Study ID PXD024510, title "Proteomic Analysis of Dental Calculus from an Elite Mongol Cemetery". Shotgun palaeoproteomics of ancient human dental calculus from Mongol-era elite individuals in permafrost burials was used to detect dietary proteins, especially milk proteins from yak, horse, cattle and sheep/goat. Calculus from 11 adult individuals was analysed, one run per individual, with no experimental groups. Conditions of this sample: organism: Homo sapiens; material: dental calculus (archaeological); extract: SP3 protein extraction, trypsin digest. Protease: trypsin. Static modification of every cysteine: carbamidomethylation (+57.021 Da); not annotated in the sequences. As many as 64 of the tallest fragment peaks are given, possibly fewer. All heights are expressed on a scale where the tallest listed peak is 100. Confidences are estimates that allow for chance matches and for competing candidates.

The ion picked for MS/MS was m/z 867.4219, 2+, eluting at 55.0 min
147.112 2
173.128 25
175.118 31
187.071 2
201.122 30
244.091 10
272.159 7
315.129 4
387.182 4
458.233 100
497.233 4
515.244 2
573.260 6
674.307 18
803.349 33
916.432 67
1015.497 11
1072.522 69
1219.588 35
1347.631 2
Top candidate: SLADQFGVIETDPADR
Match confidence: confident, 99%
Alternatives: nothing close
Modified residues: none
Formula: C74H116N20O28
Monoisotopic mass: 1732.8268 Da
Error: +1.4 ppm
Backbone bonds with an ion: 12 of 15
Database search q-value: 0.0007
Order not shown by the fragments: S1-L2, P13-D15
Ion assignments: 173.128 a(2); 175.118 y(1); 187.071 internal AD; 201.122 b(2); 244.091 internal DQ; 272.159 b(3); 315.129 internal ADQ; 387.182 b(4); 458.233 y(4); 497.233 b(5)-H2O; 515.244 b(5); 573.260 y(5); 674.307 y(6); 803.349 y(7); 916.432 y(8); 1015.497 y(9); 1072.522 y(10); 1219.588 y(11)